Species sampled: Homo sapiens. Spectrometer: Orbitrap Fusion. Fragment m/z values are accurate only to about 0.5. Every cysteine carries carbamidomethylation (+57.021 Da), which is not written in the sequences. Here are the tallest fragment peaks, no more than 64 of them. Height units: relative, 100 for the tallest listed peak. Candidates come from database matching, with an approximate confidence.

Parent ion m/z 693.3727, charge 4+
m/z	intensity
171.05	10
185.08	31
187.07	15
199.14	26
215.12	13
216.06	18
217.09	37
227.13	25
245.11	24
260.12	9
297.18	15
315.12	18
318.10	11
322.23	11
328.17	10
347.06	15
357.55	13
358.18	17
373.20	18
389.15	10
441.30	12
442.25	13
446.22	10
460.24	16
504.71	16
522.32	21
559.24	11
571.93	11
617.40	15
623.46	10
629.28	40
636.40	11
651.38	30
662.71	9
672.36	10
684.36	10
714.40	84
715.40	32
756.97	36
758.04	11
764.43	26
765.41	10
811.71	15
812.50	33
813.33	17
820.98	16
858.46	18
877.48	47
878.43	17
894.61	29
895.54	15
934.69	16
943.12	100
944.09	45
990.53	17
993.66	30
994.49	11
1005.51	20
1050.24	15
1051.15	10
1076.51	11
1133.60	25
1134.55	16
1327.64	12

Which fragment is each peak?
y1	185.08
b2	187.07
b3-18	297.18
b3	315.12
y2	322.23
b4	446.22
y4	522.32
b5	559.24
y17^3	629.28
y5	651.38
b6	672.36
y14^2	756.97
y6	764.43
y6 iso1	765.41
y15^2	820.98
a8	858.46
y7	877.48
y7 iso1	878.43
y16^2	894.61
y17^2	943.12
y18^2	993.66
y8	1005.51
y19^2	1050.24
y9	1076.51
y10	1133.60
y10 iso1	1134.55
y12	1327.64

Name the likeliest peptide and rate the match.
{"VSQMLILTPFQGQGHGAQLLETVHR(+10)": "99%"}

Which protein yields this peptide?
Histone acetyltransferase type B catalytic subunit (HAT1, O14929), residues 238 to 262.

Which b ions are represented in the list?
b2, b3, b4, b5 and b6.